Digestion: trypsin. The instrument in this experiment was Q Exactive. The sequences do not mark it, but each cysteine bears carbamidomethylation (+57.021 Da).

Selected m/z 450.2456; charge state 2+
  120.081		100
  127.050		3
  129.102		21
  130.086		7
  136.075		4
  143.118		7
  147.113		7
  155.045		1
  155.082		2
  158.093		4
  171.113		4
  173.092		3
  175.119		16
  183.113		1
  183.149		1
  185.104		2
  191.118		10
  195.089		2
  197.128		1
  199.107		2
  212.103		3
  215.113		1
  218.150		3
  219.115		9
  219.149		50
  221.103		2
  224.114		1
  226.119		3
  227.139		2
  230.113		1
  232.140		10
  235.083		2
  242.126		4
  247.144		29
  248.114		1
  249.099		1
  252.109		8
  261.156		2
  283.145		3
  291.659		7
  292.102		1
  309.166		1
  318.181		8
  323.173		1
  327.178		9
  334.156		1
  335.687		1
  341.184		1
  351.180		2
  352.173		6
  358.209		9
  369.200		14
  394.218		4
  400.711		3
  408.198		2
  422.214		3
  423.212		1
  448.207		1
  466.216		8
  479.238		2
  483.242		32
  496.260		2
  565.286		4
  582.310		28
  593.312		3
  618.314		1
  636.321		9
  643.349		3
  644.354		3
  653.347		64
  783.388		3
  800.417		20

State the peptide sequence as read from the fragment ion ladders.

Precursor record: m/z 450.2456 | charge 2+ | neutral mass 898.477 Da.

The y-ion series, read from the C-terminus, with a start of 19.018 (water plus a proton):
y1 175.119: +156.101 = R
y2 232.140: +57.021 = G
y3 369.200: +137.060 = H
y4 483.242: +114.042 = N
y5 582.310: +99.068 = V
y6 653.347: +71.037 = A
y7 800.417: +147.070 = F
Subtract the last y ion from the whole peptide (MH+): 99.07 = V

b ladder as read from the N-terminus, with a proton (1.007) as the base:
b2 247.144: +246.137 = a gap, perhaps F + V
b3 318.181: +71.037 = A

Match = VFAVNHGR, mass (calc.) = 898.477 Da.

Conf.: 99%
Fragment annotation:
mz,ion
120.08,Imm-F
143.12,internal AV-CO
158.09,y1-NH3
171.11,internal AV
175.12,y1
195.09,internal HG
215.11,y2-NH3
219.15,a2
224.11,internal NH-CO
232.14,y2
242.13,y4²⁺
247.14,b2
252.11,internal NH
283.15,y5-NH3²⁺
291.66,y5²⁺
318.18,b3
327.18,y6²⁺
351.18,internal VNH
352.17,y3-NH3
369.20,y3
400.71,y7²⁺
408.20,internal VNHG
422.21,internal AVNH
466.22,y4-NH3
483.24,y4
565.29,y5-NH3
582.31,y5
636.32,y6-NH3
653.35,y6
783.39,y7-NH3
800.42,y7